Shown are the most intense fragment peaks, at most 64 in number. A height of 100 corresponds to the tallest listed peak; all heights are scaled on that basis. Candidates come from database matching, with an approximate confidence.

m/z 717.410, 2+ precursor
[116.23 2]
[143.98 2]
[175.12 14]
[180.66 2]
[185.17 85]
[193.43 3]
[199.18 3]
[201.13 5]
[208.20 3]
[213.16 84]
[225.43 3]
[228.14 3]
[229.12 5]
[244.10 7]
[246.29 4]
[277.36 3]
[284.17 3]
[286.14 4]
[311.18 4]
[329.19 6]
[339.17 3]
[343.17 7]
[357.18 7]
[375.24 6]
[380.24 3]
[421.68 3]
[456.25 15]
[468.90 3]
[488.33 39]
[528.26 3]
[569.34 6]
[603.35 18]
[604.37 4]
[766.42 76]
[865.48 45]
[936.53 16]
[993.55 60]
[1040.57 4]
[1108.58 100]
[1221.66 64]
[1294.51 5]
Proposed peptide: VLLDGAVYDLSIR
Estimated confidence: confident, 99%
PTMs: none
Cleavages seen: 10 of 12
Source protein: Ras-like protein family member 10A (RASL10A, Q92737)
Location: 46-58
Taxon: Homo sapiens
Neutral mass: 1432.805 Da
Ion assignments: y(10) (1108.58), a(2) (185.17), b(2) (213.16), y(6) (766.42), y(11) (1221.66), y(9) (993.55), y(7) (865.48), y(4) (488.33), y(5) (603.35), y(8) (936.53), y(1) (175.12), int. DGA (244.10), int. LDGA (357.18), int. DGAV (343.17), y(3) (375.24), b(6) (569.34), int. LS (201.13), int. LD (229.12), int. LDG (286.14), int. GAV (228.14)

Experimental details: Sample species: Homo sapiens. The peptide ions were fragmented by HCD.